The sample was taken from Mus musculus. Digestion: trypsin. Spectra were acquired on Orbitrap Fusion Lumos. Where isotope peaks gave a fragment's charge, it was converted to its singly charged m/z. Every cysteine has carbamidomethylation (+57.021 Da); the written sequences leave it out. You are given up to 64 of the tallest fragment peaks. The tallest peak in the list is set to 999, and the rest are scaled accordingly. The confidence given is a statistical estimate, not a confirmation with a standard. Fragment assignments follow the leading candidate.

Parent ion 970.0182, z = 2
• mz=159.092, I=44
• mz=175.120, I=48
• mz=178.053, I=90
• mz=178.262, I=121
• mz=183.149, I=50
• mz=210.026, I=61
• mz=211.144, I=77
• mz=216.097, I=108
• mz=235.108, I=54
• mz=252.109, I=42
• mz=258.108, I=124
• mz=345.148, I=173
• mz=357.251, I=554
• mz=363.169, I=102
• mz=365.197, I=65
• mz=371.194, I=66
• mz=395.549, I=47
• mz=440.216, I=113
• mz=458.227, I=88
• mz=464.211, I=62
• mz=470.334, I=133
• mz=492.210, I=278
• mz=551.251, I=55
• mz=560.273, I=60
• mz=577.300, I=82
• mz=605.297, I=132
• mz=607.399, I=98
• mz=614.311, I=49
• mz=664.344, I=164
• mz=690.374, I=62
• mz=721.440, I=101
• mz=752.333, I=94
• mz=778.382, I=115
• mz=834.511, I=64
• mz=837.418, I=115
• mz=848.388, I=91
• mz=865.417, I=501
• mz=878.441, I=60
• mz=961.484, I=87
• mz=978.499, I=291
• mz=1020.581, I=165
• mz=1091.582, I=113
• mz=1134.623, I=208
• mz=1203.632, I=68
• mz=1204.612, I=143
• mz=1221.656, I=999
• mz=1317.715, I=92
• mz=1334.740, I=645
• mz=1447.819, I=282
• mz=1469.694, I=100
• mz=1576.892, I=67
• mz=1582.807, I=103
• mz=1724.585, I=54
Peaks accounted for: 357.251: y3 | 470.334: y4 | 607.399: y5 | 721.440: y6 | 834.511: y7 | 1020.581: y9 | 1134.623: y10 | 1221.656: y11 | 1334.740: y12 | 1447.819: y13 | 1576.892: y14 | 235.108: b2 | 363.169: b3 | 492.210: b4 | 605.297: b5 | 1469.694: b13 | 1582.807: b14 | 1203.632: y11-H2O | 1204.612: y11-NH3 | 1317.715: y12-NH3 | 464.211: a4 | 577.300: a5 | 183.149: internal LP-CO | 211.144: internal LP | 216.097: internal SQ | 252.109: internal NH | 258.108: internal QE | 365.197: internal LNH | 371.194: internal QEL | 458.227: internal SQEL
Possible sequences:
1) FSQELLSNGELNHLPLK: near certain
PTMs: none; Chemical formula: C87H139N23O27; Monoisotopic mass: 1938.0211 Da; Precursor error: +0.4 ppm; Bonds covered: 12 of 16; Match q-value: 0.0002; From protein: Nucleolar transcription factor 1 (Ubtf, P25976); Position in protein: 578-594; Order not fixed by the main ion series: F1-S2, G9-E10, P15-K17